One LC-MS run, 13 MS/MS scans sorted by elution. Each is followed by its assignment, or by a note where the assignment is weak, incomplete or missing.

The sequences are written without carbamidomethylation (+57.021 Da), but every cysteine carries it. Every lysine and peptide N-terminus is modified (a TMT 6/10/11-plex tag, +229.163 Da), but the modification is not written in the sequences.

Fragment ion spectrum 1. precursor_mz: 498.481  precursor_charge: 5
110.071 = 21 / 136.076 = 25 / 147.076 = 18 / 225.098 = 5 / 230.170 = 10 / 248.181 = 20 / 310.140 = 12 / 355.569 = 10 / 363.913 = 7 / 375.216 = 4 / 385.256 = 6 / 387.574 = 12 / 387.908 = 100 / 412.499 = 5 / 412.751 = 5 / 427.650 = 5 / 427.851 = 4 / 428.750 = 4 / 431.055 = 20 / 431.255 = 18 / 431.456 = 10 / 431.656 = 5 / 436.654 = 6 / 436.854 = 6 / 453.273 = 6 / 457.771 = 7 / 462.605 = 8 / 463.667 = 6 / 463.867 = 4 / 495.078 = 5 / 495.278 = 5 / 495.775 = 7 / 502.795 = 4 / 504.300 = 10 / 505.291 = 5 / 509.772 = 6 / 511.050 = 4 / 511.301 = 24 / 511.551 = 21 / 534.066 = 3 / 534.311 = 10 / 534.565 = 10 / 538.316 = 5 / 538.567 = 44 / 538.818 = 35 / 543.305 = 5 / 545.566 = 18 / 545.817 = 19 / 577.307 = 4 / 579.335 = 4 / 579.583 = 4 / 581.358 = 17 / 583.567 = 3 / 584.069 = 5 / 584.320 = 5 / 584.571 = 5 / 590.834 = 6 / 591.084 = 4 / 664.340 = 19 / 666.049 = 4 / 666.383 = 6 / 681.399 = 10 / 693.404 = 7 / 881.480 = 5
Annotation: no ion series assigned
Best candidate: no reliable match

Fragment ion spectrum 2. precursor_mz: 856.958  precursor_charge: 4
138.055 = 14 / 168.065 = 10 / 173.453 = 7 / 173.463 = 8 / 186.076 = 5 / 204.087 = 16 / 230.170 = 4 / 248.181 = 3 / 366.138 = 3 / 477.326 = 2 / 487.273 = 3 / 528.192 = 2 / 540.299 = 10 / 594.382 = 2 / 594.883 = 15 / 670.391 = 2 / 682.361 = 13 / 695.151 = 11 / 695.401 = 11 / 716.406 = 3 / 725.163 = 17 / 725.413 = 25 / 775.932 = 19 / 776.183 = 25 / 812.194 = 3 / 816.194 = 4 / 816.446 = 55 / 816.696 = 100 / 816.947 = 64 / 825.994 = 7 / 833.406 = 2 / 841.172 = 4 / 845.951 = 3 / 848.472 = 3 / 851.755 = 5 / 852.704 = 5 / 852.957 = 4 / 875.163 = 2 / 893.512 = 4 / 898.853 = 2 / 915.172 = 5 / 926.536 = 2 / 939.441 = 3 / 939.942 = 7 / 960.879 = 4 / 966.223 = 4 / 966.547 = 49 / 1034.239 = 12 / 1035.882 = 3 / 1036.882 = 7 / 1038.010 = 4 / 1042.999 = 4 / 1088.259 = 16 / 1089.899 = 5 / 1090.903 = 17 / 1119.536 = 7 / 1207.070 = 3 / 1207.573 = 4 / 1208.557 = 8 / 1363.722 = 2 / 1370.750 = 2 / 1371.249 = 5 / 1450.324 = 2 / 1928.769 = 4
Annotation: no ion series assigned
Best candidate: unassigned

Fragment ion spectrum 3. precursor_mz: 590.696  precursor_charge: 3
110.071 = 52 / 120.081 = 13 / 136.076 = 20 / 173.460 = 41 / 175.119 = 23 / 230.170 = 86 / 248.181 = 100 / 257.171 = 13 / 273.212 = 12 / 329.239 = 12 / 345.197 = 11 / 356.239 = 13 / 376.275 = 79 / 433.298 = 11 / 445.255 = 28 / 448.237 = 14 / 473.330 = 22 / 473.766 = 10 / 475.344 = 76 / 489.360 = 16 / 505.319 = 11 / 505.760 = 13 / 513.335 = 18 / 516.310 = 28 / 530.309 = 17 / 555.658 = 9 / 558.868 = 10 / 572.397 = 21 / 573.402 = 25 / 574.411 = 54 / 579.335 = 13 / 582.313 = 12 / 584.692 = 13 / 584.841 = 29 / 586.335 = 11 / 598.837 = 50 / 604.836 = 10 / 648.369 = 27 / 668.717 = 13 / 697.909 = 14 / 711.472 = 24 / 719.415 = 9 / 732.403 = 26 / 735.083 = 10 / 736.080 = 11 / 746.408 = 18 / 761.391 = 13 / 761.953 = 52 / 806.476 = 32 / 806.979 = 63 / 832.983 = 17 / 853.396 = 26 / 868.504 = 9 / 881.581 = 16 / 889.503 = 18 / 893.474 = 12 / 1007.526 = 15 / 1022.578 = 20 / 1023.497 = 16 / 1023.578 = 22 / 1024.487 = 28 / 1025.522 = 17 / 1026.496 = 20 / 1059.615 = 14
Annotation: no ion series assigned
Best candidate: no confident match

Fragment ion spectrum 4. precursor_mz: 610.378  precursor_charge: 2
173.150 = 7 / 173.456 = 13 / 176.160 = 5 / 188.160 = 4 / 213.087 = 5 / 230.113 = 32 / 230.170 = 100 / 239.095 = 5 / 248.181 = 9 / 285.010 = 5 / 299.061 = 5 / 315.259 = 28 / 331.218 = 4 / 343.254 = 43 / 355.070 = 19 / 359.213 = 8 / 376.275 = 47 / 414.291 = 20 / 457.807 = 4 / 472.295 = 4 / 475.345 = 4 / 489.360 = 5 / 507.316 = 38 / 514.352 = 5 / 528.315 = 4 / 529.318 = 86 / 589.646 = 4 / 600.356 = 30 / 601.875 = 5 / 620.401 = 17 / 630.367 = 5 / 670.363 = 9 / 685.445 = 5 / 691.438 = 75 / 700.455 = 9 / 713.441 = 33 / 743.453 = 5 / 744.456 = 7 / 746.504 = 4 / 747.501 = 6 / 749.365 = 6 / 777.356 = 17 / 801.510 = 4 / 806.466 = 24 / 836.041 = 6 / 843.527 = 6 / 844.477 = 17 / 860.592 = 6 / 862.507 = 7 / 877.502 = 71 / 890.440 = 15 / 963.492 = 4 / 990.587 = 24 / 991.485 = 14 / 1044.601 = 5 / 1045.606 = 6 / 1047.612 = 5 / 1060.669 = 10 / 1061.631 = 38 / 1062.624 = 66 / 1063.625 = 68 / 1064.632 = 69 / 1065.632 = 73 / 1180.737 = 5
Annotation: no ion series assigned
Best candidate: no confident match

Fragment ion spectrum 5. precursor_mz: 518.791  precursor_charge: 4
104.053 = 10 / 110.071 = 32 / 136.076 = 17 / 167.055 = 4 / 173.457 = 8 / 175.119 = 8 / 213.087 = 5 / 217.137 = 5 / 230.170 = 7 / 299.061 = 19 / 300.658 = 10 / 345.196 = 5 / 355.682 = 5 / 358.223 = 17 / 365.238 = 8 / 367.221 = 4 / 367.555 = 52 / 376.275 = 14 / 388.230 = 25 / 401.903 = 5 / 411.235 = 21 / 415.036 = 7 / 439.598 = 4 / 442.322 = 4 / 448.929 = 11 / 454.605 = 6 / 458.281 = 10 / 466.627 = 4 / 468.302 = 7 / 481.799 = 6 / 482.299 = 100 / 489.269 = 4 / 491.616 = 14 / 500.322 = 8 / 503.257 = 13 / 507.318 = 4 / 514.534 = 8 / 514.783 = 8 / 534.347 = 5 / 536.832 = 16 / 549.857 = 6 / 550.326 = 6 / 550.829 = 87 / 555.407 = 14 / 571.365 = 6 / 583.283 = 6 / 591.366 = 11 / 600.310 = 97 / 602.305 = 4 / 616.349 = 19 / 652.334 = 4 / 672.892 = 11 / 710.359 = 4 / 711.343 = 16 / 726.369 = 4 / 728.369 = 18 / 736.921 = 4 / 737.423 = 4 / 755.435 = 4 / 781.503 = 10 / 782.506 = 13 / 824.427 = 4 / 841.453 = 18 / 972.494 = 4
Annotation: no ion series assigned
Best candidate: not identified

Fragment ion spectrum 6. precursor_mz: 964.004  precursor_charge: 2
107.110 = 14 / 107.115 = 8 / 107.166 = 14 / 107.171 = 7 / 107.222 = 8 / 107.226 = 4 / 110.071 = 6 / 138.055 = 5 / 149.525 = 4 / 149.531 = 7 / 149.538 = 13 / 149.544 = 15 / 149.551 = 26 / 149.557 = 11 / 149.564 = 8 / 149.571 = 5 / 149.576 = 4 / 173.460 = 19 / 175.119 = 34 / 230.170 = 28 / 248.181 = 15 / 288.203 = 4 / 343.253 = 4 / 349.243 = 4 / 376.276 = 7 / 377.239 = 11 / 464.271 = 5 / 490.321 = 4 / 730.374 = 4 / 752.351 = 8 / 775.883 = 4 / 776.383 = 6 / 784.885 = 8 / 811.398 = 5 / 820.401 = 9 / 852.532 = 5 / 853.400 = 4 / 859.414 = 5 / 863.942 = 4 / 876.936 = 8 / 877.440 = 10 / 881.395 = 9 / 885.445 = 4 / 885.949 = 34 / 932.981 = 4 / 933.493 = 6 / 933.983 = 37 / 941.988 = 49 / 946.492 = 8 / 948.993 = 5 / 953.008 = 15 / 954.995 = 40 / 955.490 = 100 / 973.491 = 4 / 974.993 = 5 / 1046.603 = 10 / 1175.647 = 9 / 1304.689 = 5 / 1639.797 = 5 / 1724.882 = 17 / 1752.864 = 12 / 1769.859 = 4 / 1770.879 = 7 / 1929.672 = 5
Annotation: no ion series assigned
Best candidate: no reliable match

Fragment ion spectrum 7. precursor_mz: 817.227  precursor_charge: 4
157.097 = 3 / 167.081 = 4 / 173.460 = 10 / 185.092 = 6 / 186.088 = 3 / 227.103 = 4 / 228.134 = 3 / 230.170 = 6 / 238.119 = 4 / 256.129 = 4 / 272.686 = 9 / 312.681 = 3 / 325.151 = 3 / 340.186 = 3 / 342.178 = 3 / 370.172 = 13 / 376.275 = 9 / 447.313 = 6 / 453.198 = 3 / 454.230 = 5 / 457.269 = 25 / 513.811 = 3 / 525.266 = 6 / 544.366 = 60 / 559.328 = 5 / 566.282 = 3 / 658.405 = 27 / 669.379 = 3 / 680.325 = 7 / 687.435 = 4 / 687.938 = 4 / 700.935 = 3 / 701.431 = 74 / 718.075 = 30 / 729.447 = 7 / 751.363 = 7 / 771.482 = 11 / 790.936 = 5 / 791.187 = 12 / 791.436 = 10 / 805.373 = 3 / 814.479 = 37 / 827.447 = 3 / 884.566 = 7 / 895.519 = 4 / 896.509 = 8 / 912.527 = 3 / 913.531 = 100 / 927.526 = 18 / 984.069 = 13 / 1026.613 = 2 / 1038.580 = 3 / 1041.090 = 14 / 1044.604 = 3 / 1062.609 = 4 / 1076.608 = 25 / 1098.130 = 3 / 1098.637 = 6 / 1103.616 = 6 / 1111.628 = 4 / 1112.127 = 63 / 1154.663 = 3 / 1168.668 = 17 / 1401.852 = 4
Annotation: no ion series assigned
Best candidate: not identified

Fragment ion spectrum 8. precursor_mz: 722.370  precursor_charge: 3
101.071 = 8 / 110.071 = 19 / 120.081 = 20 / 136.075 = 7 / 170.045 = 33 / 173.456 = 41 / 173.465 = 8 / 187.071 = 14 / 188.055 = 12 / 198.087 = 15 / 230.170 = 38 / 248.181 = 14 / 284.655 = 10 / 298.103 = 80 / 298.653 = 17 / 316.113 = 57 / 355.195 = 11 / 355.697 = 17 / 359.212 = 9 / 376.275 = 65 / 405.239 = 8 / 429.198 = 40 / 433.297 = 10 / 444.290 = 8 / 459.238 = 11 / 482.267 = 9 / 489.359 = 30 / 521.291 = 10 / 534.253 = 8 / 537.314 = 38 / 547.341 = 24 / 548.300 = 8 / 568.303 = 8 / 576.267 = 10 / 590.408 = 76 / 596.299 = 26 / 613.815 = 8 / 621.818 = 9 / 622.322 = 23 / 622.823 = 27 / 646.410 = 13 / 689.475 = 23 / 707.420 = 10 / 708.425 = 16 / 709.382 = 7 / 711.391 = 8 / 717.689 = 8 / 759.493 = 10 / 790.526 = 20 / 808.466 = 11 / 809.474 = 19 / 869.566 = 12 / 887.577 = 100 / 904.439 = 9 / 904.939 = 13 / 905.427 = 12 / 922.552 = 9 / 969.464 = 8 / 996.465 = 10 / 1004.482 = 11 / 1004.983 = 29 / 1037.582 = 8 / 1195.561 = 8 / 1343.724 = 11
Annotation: no ion series assigned
Best candidate: none found
Seems to contain ions of: DNHLLGTFDLTGIPPAPR/3 at m/z 721.73, with b2 at 459.24; y5 at 537.31; b3 at 596.30; y7 at 707.42; b4 at 709.38; y8 at 808.47

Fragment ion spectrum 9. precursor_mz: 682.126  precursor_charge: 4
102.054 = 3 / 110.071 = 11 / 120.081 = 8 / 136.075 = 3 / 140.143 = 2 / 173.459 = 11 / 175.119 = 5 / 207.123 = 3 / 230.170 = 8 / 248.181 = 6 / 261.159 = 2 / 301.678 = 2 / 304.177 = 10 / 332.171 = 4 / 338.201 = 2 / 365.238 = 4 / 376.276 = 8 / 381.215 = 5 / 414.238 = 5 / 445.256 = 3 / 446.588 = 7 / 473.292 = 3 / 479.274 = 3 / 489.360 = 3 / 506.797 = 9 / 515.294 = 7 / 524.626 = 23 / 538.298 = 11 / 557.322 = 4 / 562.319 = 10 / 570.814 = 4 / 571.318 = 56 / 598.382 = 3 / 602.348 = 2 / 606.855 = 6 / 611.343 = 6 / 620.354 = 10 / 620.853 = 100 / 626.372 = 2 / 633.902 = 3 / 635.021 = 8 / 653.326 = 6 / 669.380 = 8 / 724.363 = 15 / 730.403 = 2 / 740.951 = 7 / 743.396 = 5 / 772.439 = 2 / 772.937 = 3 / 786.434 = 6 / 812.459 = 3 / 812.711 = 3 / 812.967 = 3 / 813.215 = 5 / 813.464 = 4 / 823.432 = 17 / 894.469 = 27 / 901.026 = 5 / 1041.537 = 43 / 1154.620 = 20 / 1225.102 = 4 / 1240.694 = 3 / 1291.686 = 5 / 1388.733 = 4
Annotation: no ion series assigned
Best candidate: not identified

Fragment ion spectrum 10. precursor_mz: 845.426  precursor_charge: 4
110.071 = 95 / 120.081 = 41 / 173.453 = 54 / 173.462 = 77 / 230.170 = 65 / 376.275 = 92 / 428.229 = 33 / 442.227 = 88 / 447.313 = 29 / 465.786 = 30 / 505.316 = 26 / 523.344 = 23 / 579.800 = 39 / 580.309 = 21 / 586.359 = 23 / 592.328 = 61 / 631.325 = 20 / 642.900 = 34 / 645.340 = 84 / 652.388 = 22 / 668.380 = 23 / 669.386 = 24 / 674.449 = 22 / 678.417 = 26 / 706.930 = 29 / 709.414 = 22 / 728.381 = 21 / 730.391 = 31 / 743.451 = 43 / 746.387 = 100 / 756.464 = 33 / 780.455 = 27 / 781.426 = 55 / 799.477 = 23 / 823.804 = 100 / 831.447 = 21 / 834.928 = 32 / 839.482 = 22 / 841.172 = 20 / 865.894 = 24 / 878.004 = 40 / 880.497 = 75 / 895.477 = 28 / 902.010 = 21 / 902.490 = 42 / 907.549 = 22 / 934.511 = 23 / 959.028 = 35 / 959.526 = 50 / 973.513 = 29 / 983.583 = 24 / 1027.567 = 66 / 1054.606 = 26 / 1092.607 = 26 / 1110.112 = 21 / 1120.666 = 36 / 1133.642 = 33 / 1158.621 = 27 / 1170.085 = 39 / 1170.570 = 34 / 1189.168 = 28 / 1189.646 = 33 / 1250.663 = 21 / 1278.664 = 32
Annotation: no ion series assigned
Best candidate: unknown

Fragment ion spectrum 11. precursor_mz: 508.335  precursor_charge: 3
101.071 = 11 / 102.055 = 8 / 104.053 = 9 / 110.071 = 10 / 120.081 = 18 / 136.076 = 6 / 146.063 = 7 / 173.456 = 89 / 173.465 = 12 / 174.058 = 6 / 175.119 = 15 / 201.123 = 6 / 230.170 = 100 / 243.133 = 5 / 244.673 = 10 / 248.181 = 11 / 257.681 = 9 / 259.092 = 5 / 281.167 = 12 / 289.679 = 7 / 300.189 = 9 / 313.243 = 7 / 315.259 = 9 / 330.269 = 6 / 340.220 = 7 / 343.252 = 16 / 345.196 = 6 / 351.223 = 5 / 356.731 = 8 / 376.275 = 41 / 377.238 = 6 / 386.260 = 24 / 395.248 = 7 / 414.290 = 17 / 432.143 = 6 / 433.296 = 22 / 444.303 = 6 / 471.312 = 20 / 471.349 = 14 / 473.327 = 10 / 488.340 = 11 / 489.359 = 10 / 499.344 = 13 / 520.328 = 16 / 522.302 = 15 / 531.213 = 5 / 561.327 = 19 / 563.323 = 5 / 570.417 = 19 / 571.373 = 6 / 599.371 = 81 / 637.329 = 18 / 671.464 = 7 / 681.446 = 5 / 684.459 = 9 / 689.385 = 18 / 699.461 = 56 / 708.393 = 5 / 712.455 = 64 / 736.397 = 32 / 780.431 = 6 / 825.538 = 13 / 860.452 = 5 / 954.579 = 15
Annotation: no ion series assigned
Best candidate: unknown

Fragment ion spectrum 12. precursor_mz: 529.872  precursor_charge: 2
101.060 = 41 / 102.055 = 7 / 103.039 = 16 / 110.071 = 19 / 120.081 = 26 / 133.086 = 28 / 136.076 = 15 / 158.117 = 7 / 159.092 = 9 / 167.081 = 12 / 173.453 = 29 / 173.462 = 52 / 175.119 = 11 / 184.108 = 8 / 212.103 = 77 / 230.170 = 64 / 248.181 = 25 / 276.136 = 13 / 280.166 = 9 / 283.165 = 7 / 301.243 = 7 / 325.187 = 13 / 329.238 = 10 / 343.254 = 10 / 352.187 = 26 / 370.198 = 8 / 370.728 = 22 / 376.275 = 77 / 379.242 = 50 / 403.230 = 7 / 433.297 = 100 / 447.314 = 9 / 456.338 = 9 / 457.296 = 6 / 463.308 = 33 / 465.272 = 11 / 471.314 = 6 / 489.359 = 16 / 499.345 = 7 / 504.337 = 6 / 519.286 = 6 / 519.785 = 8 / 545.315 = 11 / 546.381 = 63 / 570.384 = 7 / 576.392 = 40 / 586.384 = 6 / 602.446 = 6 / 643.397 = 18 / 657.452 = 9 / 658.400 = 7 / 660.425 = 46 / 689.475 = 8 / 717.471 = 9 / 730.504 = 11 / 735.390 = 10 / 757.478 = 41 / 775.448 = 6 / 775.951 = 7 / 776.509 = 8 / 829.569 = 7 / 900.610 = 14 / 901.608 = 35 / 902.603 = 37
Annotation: no ion series assigned
Best candidate: unidentified

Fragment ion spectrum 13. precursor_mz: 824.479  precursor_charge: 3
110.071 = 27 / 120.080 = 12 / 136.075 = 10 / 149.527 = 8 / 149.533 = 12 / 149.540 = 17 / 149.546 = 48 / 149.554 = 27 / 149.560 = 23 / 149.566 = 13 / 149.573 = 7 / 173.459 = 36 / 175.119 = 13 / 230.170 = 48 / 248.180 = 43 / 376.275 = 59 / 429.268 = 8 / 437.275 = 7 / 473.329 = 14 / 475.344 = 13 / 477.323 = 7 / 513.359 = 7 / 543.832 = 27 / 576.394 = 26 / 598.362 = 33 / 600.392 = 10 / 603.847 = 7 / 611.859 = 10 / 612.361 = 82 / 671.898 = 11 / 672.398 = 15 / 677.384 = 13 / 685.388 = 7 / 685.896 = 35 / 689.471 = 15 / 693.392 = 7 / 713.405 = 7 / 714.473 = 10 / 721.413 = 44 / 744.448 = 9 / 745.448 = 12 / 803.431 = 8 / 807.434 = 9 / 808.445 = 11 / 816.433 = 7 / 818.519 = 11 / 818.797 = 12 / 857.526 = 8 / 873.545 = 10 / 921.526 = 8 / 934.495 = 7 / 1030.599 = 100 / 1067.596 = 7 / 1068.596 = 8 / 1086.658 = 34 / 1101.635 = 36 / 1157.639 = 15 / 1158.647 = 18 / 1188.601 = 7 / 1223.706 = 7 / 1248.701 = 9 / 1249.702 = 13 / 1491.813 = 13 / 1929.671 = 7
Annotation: no ion series assigned
Best candidate: unidentified

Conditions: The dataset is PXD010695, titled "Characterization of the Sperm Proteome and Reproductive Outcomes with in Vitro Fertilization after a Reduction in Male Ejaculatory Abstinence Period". Sample origin: Homo sapiens. Protein digestion was performed with trypsin. Fragmentation by HCD; spectra measured on Orbitrap Fusion.